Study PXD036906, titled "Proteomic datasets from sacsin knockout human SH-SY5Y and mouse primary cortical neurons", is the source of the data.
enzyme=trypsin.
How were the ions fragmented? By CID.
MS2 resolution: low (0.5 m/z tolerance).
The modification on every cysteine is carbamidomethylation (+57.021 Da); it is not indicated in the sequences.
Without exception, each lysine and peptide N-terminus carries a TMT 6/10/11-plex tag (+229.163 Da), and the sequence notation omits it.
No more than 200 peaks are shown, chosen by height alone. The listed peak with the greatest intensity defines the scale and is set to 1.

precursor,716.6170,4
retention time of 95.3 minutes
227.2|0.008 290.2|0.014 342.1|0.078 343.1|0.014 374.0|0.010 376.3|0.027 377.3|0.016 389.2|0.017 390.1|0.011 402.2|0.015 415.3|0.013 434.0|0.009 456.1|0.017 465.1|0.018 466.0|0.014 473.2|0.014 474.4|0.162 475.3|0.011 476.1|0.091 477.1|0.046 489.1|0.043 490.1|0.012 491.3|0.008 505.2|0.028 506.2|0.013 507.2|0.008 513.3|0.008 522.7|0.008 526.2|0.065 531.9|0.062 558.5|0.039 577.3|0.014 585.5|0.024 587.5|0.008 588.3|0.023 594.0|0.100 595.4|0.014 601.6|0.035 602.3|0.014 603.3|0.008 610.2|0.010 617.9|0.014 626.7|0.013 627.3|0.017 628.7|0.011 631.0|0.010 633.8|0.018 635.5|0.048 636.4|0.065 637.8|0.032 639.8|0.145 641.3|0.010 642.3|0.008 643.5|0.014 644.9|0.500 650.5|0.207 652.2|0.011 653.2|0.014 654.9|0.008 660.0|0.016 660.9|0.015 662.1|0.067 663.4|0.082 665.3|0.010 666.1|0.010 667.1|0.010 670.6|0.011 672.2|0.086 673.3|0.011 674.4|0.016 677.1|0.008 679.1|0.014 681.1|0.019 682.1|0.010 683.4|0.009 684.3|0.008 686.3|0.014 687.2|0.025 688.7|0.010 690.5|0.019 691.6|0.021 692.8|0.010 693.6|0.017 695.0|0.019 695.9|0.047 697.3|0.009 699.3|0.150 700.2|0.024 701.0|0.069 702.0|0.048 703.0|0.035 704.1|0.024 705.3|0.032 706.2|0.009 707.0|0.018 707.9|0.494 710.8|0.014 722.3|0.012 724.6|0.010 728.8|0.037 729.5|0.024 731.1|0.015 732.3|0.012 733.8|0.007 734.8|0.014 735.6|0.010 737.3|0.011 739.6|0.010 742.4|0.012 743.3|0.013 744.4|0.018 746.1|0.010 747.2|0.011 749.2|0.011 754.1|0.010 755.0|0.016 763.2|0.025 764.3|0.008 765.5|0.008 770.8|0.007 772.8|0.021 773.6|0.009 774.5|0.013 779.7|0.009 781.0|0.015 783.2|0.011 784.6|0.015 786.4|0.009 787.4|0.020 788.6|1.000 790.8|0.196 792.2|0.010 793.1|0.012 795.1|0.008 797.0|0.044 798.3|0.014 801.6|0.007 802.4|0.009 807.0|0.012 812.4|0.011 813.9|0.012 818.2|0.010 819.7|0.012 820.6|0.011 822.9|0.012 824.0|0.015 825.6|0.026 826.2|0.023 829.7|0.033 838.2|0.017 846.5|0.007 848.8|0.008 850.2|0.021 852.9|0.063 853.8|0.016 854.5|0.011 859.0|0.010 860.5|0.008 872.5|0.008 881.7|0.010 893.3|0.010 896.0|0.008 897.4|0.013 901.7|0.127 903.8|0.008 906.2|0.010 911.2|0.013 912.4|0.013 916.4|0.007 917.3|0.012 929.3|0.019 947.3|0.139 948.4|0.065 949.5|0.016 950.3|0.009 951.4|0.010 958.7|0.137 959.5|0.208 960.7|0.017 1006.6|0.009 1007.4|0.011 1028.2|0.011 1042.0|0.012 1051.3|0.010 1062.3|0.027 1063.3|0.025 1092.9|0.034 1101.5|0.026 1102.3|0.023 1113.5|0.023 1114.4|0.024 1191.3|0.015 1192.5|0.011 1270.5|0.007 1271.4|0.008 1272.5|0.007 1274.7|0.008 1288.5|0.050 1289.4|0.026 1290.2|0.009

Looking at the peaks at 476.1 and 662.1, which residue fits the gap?
The residue matching the gap of 186.0 is tryptophan (W), residue mass 186.1.

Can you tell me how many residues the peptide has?
It contains 23 residues.

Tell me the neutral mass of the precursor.
Multiplying (m/z − 1.00728) by 4 gives a neutral mass of 2862.439 Da.

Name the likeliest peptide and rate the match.
GDTVARPLFLEFPEDPSTWSVDR (confidence 99%)

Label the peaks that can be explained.
y8++ = 474.4, y4 = 476.1, b9++ = 594.0, y11++ = 644.9, b10++ = 650.5, y5 = 662.1, y6 = 763.2, y6 M+1 = 764.3, b12++ = 788.6, y7 = 850.2, b14++ = 901.7, y8 = 947.3, y8 M+1 = 948.4, b15++ = 958.7, y9 = 1062.3, b18++ = 1101.5, y11 = 1288.5, y11 M+1 = 1289.4

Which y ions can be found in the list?
y4, y5, y6, y7, y8, y9 and y11.

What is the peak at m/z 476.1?
m/z 476.1 is due to y4, that is, the last 4 residues (SVDR), charge 1+.

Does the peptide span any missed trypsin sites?
Zero.

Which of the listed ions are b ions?
b9, b10, b12, b14, b15 and b18.